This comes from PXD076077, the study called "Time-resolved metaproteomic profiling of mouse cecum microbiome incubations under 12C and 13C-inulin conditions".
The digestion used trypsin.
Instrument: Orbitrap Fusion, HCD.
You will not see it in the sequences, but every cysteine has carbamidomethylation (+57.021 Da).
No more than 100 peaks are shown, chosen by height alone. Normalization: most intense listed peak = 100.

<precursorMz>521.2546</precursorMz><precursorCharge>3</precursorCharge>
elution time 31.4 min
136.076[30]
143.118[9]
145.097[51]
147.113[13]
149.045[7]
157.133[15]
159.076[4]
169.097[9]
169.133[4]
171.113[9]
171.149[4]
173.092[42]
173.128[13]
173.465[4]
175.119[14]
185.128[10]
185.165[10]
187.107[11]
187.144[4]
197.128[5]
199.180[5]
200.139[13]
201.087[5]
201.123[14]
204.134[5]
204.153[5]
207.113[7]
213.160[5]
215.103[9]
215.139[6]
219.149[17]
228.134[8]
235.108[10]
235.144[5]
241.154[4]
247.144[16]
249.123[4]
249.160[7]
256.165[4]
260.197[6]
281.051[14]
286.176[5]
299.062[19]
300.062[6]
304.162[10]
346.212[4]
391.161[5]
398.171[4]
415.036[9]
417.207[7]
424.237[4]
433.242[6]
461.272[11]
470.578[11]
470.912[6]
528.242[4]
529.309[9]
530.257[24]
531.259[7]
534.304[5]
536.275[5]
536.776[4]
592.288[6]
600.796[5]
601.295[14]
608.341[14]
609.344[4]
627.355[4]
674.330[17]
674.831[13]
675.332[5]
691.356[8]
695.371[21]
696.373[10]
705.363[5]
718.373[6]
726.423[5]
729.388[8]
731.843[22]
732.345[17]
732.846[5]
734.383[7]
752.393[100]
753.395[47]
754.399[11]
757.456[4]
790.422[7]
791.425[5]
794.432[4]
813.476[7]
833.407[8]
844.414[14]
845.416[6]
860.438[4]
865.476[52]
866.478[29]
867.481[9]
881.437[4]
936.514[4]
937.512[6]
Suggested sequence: VDFENIDKAPEER [almost certain, 99%]
PTMs: none
Elemental formula: C67H104N18O25
Calculated monoisotopic mass: 1560.7420 Da
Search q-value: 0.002
Stretches of unproven order: N5-I6, P10-E11
Ion assignments: [(175.119, "y1"), (304.162, "y2"), (530.257, "y4"), (601.295, "y5"), (729.388, "y6"), (844.414, "y7"), (536.275, "y9++"), (600.796, "y10++"), (674.330, "y11++"), (731.843, "y12++"), (215.103, "b2"), (592.288, "y10-NH3++"), (187.107, "a2"), (531.259, "y4 isotope"), (536.776, "y9++ isotope"), (674.831, "y11++ isotope"), (675.332, "y11++ 2nd isotope"), (732.345, "y12++ isotope"), (732.846, "y12++ 2nd isotope"), (845.416, "y7 isotope")]